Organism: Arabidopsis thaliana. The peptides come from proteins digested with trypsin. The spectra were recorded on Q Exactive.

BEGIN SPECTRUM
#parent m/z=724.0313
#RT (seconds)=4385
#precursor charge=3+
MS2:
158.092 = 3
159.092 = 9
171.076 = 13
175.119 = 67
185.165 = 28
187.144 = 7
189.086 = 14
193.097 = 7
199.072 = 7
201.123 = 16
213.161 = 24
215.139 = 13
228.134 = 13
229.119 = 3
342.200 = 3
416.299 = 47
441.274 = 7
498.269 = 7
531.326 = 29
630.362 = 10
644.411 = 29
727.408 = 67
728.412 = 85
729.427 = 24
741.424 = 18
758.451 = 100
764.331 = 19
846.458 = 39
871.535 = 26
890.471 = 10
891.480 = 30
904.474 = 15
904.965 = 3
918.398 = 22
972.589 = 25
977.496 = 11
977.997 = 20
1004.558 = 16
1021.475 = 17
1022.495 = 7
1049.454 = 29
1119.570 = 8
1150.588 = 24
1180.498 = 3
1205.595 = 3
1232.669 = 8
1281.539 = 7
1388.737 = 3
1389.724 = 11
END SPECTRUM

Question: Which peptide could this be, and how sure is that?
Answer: ESFDFRPGMMTINLDLKR
Confidence: very strong

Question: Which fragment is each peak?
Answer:
y1-NH3	158.092
y1	175.119
TI-CO internal	187.144
a2	189.086
b2-H2O	199.072
LD-CO internal	201.123
TI internal	215.139
IN internal	228.134
LD internal	229.119
LDL internal	342.200
y3	416.299
y4	531.326
y5	644.411
y6-NH3	741.424
y6	758.451
b6-H2O	764.331
y14^2+	846.458
y7	871.535
y8	972.589
y16^2+	977.496
y16^2+ isotope	977.997
b9-H2O	1049.454
b10-H2O	1180.498
b11-H2O	1281.539
y12	1388.737

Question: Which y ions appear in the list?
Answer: y1, y3, y4, y5, y6, y7, y8, y12, y14 and y16.

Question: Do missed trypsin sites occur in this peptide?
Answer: The sequence shows 1: after K17.